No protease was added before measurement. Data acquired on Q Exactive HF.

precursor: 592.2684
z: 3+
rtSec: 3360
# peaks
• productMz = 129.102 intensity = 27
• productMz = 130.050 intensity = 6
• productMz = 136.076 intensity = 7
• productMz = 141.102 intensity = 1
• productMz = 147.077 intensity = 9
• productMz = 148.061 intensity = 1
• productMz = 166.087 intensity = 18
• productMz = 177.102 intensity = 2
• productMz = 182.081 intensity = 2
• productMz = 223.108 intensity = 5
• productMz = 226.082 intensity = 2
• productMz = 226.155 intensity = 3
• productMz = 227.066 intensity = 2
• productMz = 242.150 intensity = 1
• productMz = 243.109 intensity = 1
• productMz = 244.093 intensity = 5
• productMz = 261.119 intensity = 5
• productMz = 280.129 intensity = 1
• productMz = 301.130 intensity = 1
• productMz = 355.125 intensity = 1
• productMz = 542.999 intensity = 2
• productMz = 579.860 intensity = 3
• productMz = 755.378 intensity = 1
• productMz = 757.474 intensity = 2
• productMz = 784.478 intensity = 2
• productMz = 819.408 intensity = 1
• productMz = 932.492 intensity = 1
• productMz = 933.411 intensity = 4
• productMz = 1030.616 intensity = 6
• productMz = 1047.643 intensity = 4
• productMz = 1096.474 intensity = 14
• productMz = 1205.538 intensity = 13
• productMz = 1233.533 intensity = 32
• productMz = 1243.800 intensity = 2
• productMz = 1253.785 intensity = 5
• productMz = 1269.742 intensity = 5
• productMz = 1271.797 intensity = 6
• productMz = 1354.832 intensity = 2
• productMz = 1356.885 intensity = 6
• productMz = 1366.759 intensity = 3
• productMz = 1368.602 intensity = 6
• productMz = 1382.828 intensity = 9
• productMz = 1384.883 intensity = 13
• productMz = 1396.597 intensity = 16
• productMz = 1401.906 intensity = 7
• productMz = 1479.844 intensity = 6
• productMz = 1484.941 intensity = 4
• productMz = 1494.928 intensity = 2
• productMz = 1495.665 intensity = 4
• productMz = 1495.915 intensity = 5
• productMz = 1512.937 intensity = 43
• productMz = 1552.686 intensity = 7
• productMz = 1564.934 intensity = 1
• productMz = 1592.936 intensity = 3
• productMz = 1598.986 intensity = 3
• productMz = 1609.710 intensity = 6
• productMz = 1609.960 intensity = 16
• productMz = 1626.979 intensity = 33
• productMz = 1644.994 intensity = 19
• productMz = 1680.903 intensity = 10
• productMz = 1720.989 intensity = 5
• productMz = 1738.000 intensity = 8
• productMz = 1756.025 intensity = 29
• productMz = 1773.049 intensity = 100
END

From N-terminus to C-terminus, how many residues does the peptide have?
Residue count: 14.

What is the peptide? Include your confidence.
{"FRYYSSEYHYVGGF": "99%"}

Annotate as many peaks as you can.
166.087 -> y1, 223.108 -> y2, 280.129 -> y3, 933.411 -> b7, 1096.474 -> b8, 1233.533 -> b9, 1396.597 -> b10, 1495.665 -> b11, 1552.686 -> b12, 1609.710 -> b13, 1205.538 -> a9, 1368.602 -> a10, 136.076 -> Imm-Y

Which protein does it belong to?
Dipeptidyl peptidase 1 (CTSC, P53634, Homo sapiens), residues 338 to 351.

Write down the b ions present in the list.
b7, b8, b9, b10, b11, b12 and b13.

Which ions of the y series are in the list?
y1, y2 and y3.

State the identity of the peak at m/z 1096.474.
The ion observed at m/z 1096.474 is b8. It represents the first 8 residues (FRYYSSEY), charge 1+.